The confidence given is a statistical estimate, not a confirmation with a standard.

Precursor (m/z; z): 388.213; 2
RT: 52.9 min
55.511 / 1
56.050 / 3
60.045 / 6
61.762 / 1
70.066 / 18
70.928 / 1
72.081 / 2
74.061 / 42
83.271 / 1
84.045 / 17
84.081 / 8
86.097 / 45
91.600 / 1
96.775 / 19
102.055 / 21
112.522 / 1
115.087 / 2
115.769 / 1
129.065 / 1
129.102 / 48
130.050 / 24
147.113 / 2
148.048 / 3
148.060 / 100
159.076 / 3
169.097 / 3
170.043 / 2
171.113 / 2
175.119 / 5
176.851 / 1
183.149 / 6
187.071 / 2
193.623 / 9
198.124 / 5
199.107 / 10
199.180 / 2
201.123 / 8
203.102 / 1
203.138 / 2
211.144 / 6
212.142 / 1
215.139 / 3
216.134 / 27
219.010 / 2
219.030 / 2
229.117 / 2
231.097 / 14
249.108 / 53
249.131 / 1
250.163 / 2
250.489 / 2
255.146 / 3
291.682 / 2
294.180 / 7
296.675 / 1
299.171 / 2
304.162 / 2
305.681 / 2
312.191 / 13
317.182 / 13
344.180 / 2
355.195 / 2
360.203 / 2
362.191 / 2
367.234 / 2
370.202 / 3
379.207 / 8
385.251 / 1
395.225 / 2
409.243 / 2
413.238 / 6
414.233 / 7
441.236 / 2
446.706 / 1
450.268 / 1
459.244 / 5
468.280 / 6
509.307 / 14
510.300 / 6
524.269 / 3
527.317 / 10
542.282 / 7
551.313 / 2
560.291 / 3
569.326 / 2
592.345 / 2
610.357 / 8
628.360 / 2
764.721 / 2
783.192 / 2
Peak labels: 148.060 [y1 +E], 249.108 [y2 +T], 362.191 [y3 +L], 459.244 [y4 +P], 560.291 [y5 +T], 216.134 [b2 +SK], 317.182 [b3 +T], 414.233 [b4 +P], 527.317 [b5 +L], 628.360 [b6 +T], 130.050 [y1-H2O], 231.097 [y2-H2O], 344.180 [y3-H2O], 441.236 [y4-H2O], 542.282 [y5-H2O], 198.124 [b2-H2O], 199.107 [b2-NH3], 299.171 [b3-H2O], 509.307 [b5-H2O], 610.357 [b6-H2O], 305.681 [b6-H2O++], 60.045 [a1], 379.207 [precursor-H2O++], 183.149 [int. PL-CO], 211.144 [int. PL], 215.139 [int. LT], 294.180 [int. TPL-H2O], 312.191 [int. TPL], 413.238 [int. TPLT], 70.066 [immonium P], 74.061 [immonium T], 84.045 [immonium E-H2O], 84.081 [immonium K-NH3], 86.097 [immonium L/I], 102.055 [immonium E]
Putative IDs:
  SKTPLTE	98%
Mods: none
Termini: one end was not made by the enzyme
Residues the ladder does not order: S1-K2

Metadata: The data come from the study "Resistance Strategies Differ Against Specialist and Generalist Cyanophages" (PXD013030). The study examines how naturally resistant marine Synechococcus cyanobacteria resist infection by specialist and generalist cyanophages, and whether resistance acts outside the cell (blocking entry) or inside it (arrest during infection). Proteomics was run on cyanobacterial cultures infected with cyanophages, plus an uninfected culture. The sample: organism: Synechococcus; treatment: cyanophage infection. Proteins were cut into peptides with trypsin. Instrument used: Q Exactive. Fragmentation used: HCD.